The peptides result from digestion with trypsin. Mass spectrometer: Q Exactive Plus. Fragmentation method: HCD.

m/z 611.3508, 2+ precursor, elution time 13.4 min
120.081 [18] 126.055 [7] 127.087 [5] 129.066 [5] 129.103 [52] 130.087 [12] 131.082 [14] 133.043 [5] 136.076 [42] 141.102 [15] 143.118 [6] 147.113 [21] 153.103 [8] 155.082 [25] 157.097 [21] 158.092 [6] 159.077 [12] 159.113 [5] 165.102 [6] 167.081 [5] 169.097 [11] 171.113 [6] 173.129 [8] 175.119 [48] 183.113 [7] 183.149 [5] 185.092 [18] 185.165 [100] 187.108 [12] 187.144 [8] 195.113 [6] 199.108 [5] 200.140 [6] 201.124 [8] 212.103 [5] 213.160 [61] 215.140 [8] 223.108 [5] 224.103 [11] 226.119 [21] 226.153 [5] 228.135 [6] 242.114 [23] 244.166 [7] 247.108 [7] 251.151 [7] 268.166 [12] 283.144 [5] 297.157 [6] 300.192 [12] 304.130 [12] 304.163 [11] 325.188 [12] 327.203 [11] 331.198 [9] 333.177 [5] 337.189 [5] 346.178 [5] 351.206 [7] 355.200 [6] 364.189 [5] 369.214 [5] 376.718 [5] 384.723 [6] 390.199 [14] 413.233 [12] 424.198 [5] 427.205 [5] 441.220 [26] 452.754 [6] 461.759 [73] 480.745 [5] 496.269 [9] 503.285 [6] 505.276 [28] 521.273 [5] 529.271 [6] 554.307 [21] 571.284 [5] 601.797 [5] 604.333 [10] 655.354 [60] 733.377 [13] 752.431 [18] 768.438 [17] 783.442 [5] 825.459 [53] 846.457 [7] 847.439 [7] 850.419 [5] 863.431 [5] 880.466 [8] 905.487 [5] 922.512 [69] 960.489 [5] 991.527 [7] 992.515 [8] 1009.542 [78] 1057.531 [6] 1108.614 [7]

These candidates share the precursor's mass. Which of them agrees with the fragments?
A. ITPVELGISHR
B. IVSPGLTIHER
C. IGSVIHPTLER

Pick B, IVSPGLTIHER.

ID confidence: 0.99
Ions assigned:
y1 175.119
y2 304.163
y3 441.220
y4 554.307
y5 655.354
y6 768.438
y6 2+ 384.723
y7 825.459
y7 2+ 413.233
y8 922.512
y8 2+ 461.759
y9 1009.542
y9 2+ 505.276
y10 1108.614
b2 213.160
b3 300.192
y1-NH3 158.092
y3-NH3 424.198
y8-NH3 905.487
y8-H2O 2+ 452.754
y9-H2O 991.527
y9-NH3 992.515
y9-H2O 2+ 496.269
a2 185.165
PG-CO internal 127.087
GL-CO internal 143.118
PG internal 155.082
SP-CO internal 157.097
VS-CO internal 159.113
SP-H2O internal 167.081
VS-H2O internal 169.097
GL internal 171.113
SP internal 185.092
VS internal 187.108
LT-CO internal 187.144
LT internal 215.140
SPG-H2O internal 224.103
SPG internal 242.114
IH internal 251.151
PGL internal 268.166
SPGL internal 355.200
PGLT internal 369.214